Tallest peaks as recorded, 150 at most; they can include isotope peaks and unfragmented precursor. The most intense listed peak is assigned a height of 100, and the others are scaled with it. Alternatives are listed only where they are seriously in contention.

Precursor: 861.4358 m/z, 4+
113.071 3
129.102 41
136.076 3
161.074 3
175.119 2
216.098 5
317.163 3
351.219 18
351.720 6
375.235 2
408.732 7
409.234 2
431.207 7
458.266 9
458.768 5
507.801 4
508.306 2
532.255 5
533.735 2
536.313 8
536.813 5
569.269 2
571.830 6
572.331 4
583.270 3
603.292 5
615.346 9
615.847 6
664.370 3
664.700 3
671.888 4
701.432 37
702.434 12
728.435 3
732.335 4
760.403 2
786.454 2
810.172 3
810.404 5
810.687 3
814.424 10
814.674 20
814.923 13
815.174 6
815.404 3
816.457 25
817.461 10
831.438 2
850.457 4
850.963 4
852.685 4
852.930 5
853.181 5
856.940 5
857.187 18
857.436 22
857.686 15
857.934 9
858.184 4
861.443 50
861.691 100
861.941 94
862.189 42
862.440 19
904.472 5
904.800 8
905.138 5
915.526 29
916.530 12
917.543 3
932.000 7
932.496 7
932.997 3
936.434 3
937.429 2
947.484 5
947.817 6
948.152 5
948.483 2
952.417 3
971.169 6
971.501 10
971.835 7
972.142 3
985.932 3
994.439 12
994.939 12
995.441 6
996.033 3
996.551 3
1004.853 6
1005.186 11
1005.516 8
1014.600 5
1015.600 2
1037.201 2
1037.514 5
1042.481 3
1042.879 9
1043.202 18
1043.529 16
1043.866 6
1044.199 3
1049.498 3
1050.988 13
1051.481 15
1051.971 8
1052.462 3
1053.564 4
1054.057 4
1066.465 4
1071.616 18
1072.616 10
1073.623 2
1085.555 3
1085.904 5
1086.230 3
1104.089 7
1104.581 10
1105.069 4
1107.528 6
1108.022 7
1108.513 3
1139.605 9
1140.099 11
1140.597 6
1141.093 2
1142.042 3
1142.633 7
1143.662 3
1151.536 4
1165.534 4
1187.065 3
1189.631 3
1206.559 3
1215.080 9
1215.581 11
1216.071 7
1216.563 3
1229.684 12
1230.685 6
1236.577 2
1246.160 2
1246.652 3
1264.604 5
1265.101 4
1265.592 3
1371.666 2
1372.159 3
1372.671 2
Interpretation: GMKNTAEGYNVATDKYEDLLSAGVVDPTKVTR
Confidence: 99%
Modified residues: none | Monoisotopic mass: 3441.7086 Da | Share of listed intensity explained: 59% | Bond coverage: 25 of 31 | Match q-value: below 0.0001 | Protein: Chaperonin GroEL (groEL, B2UKV8) | Precursor neutral mass: 3441.714 Da | Order taken from the database: G1-M2, G8-Y9, E17-D18, P27-K29, V30-T31
Annotated peaks: y1 +R at 175.119; y3 +VT at 375.235; y6 +PTK at 701.432; y6^2 at 351.219; y7 +D at 816.457; y7^2 at 408.732; y8 +V at 915.526; y8^2 at 458.266; y9 +V at 1014.600; y9^2 at 507.801; y10 +G at 1071.616; y10^2 at 536.313; y11^2 +A at 571.830; y12 +S at 1229.684; y12^2 at 615.346; y13^2 +L at 671.888; y14^2 +L at 728.435; y16^2 +ED at 850.457; y17^2 +Y at 932.000; y18^2 +K at 996.033; y18^3 at 664.370; y19^2 +D at 1053.564; y20^2 +T at 1104.089; y21^2 +A at 1139.605; y23^2 +NV at 1246.160; y25^3 +GY at 904.472; y26^3 +E at 947.484; y27^3 +A at 971.169; y28^3 +T at 1004.853; y30^3 +KN at 1085.555; y30^4 at 814.424; b3 +GMK at 317.163; b4 +N at 431.207; b5 +T at 532.255; b6 +A at 603.292; b7 +E at 732.335; b9 +GY at 952.417; b10 +N at 1066.465; b10^2 at 533.735; b11 +V at 1165.534; b11^2 at 583.270; b12 +A at 1236.577; b18^2 at 994.439; b19^2 +L at 1050.988; b20^2 +L at 1107.528; b23^2 +SAG at 1215.080; b24^2 +V at 1264.604; b26^2 +VD at 1371.666; b18-NH3^2 at 985.932; b19-NH3^2 at 1042.481; b21-H2O^2 at 1142.042; b23-NH3^2 at 1206.559; a2 at 161.074; parent-H2O^4 at 856.940; parent-NH3^4 at 857.187; internal NT at 216.098; imm Y at 136.076; y6^2 13C at 351.720; y7^2 13C at 409.234; y8^2 13C at 458.768; y9^2 13C at 508.306; y10^2 13C at 536.813; y11^2 13C at 572.331; y12^2 13C at 615.847; y18^3 13C at 664.700; y6 13C at 702.434; y30^4 13C at 814.674; y30^4 13C2 at 814.923; y30^4 13C3 at 815.174; y7 13C at 817.461; y16^2 13C at 850.963; parent-NH3^4 13C at 857.436; parent-NH3^4 13C2 at 857.686; parent-NH3^4 13C3 at 857.934; y25^3 13C at 904.800; y25^3 13C2 at 905.138; y8 13C at 916.530; y17^2 13C at 932.496; y17^2 13C2 at 932.997; y26^3 13C at 947.817; y26^3 13C2 at 948.152; y26^3 13C3 at 948.483; y27^3 13C at 971.501; y27^3 13C2 at 971.835; b18^2 13C at 994.939; b18^2 13C2 at 995.441; y28^3 13C at 1005.186; y28^3 13C2 at 1005.516; y9 13C at 1015.600; b19^2 13C at 1051.481; y19^2 13C at 1054.057; y10 13C at 1072.616; y10 13C2 at 1073.623; y20^2 13C at 1104.581; b20^2 13C at 1108.022; y21^2 13C at 1140.099; y21^2 13C2 at 1140.597; y21^2 13C3 at 1141.093; b23^2 13C at 1215.581; y12 13C at 1230.685; y23^2 13C at 1246.652; b24^2 13C at 1265.101; b26^2 13C at 1372.159; b26^2 13C2 at 1372.671

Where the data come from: In terms of species, the sample is from Akkermansia muciniphila ATCC BAA-835. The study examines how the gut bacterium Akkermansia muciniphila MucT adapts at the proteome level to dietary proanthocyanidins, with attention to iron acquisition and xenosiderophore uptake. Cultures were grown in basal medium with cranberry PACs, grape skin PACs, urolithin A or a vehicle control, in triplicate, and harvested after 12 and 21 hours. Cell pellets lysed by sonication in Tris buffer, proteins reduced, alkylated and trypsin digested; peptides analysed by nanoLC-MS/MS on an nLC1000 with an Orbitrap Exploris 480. Experimental condition: strain: MucT (ATCC BAA-835); material: cells; medium: basal medium; treatment: vehicle control; time: 12 h. Digestion was done with trypsin. MS/MS on Orbitrap Exploris 480, fragmentation by HCD.